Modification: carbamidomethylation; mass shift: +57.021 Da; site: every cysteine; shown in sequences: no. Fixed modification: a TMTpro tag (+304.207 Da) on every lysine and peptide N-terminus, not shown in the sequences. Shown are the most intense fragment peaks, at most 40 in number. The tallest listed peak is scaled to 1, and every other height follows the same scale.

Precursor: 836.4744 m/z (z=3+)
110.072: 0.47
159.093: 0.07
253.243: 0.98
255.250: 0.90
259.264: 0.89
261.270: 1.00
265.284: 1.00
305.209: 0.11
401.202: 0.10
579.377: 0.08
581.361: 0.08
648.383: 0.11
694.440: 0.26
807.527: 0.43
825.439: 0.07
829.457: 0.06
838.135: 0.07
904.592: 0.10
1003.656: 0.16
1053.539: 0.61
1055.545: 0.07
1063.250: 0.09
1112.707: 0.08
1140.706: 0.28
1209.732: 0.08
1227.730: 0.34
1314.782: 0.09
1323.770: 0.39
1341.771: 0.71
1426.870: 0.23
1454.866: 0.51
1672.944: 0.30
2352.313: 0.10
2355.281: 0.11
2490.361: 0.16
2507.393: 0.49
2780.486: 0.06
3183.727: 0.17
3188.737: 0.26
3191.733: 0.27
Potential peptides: {"YLILPVHSNIPMMDQK": "99%"}
Modifications: only the fixed ones
Mass error: +3.1 ppm
Bonds covered: 11 of 15
Observed mass: 2506.401 Da
Peak annotations: 1341.771 (b9+), 1053.539 (y6+), 1454.866 (b10+), 2507.393 (precursor+), 110.072 (imm H), 807.527 (b4+), 1323.770 (b9-H2O+), 1227.730 (b8+), 1140.706 (b7+), 694.440 (b3+), 1426.870 (a10+), 1003.656 (b6+), 904.592 (b5+), 579.377 (y2+), 1209.732 (b8-H2O+), 1112.707 (a7+), 581.361 (b2+), 825.439 (y4+)

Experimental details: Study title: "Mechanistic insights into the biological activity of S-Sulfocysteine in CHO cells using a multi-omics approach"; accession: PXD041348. The sample was obtained from Cricetulus griseus. Experimental condition: run type: fraction series; strain: CHO-K1 GS; material: cells; extract: tryptic peptides, high pH reversed-phase fraction; fraction: fraction 4. The sample was digested using trypsin. Instrument = timsTOF Pro.